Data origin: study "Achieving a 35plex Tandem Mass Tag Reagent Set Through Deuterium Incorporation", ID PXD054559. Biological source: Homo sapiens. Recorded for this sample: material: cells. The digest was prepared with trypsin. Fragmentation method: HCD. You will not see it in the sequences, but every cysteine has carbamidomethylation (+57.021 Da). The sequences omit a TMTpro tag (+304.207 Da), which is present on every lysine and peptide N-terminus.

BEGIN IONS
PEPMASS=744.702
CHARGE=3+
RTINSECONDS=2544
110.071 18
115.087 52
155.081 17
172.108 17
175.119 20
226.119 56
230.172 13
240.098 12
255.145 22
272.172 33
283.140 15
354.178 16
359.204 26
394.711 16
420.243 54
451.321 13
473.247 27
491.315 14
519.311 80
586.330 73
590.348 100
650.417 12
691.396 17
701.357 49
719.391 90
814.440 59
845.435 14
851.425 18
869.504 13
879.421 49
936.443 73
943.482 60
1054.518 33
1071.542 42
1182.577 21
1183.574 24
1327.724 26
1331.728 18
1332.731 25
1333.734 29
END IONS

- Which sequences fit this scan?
  DVAECGPQQELDLNSPR
ID confidence: very strong, 99%
Other candidates: none

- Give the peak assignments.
  155.081: internal-GP, 175.119: y1, 226.119: internal-PQ, 255.145: y2-NH3, 272.172: y2, 283.140: internal-GPQ, 354.178: internal-PQQ, 359.204: y3, 420.243: b1, 473.247: y4, 491.315: a2, 519.311: b2, 586.330: y5, 590.348: b3, 691.396: a4, 701.357: y6, 719.391: b4, 814.440: y7, 851.425: a5, 879.421: b5, 936.443: b6, 943.482: y8, 1054.518: y9-NH3, 1071.542: y9, 1182.577: y10-NH3, 1183.574: y10-NH3 isotope

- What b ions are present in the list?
  b1, b2, b3, b4, b5 and b6.

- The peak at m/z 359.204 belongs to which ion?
  The signal at m/z 359.204 corresponds to y3, namely the last 3 residues (SPR), charge 1+.

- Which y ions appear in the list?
  y1, y2, y3, y4, y5, y6, y7, y8 and y9.